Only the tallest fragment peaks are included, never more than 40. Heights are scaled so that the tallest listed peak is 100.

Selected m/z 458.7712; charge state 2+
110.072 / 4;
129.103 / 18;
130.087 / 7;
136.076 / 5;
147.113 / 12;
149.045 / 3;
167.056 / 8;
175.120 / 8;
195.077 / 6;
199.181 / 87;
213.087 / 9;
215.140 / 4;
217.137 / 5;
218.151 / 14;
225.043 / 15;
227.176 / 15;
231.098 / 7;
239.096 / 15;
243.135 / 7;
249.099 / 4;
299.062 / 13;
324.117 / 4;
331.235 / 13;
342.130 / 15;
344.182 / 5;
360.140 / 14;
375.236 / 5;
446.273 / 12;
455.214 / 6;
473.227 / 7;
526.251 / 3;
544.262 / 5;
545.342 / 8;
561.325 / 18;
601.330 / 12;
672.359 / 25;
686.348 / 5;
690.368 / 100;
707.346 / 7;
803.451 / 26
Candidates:
1. LIETELAK | near certain
Modified residues: none
Theoretical neutral mass: 915.5277 Da
Precursor error: +0.2 ppm
Cleavages seen: 6 of 7
Protein match: Microtubule cross-linking factor 2 (MTCL2, O94964)
Protein positions: 338-345
Neutral mass: 915.528 Da
Annotation:
mz,ion
129.103,y1-H2O
130.087,y1-NH3
147.113,y1
199.181,a2
213.087,internal ET-H2O
215.140,internal IE-CO
218.151,y2
227.176,b2
231.098,internal ET
243.135,internal IE
331.235,y3
342.130,internal ETE-H2O
344.182,internal IET
360.140,internal ETE
473.227,internal IETE
561.325,y5
672.359,y6-H2O
690.368,y6
803.451,y7

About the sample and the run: Derived from Homo sapiens. The proteins underwent trypsin digestion. Fragmented using HCD.